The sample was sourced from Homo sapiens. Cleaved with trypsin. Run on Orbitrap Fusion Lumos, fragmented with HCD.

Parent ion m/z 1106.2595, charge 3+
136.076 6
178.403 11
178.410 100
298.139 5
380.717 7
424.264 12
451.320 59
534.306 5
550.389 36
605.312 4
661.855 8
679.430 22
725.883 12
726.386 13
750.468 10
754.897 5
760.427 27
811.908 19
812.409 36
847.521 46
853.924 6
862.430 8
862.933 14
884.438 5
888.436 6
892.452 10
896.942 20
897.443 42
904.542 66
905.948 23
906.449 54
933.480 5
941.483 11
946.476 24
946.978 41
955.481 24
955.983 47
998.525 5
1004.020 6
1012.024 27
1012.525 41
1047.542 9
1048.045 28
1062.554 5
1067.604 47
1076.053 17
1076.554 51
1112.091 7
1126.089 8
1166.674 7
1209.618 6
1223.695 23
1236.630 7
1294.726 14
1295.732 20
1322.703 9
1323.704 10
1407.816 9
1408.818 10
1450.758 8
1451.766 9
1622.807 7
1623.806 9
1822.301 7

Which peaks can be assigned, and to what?
  451.32 y1+
  550.39 y2+
  679.43 y3+
  750.47 y4+
  847.52 y5+
  424.26 y5++
  904.54 y6+
  1067.60 y7+
  534.31 y7++
  1166.67 y8+
  1223.70 y9+
  1294.73 y10+
  1407.82 y11+
  760.43 b4+
  380.72 b4++
  1062.55 b8+
  1209.62 b9+
  605.31 b9++
  1322.70 b10+
  661.86 b10++
  1450.76 b11+
  725.88 b11++
  1622.81 b13+
  811.91 b13++
  862.43 b14++
  905.95 b15++
  955.48 b16++
  1012.02 b17++
  1047.54 b18++
  1076.05 b19++
  853.92 b14-NH3++
  896.94 b15-H2O++
  946.48 b16-H2O++
  298.14 PAE internal
  136.08 Y immonium
  726.39 b11++ M+1
  812.41 b13++ M+1
  862.93 b14++ M+1
  897.44 b15-H2O++ M+1
  946.98 b16-H2O++ M+1
  955.98 b16++ M+1
  1012.53 b17++ M+1
  1295.73 y10+ M+1
  1323.70 b10+ M+1
  1408.82 y11+ M+1
  1451.77 b11+ M+1
  1623.81 b13+ M+1

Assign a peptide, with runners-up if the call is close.
[TMTpro]-SRPDGSASFLQGDTSVLAGVYGPAEVK[TMTpro] 99%

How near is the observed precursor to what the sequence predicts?
Taking 1106.2605 as the calculated m/z, the error equals -0.9 ppm.

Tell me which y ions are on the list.
y1, y2, y3, y4, y5, y6, y7, y8, y9, y10 and y11.

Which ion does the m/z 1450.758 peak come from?
It is b11+ at m/z 1450.758: the first 11 residues (SRPDGSASFLQ), charge 1+.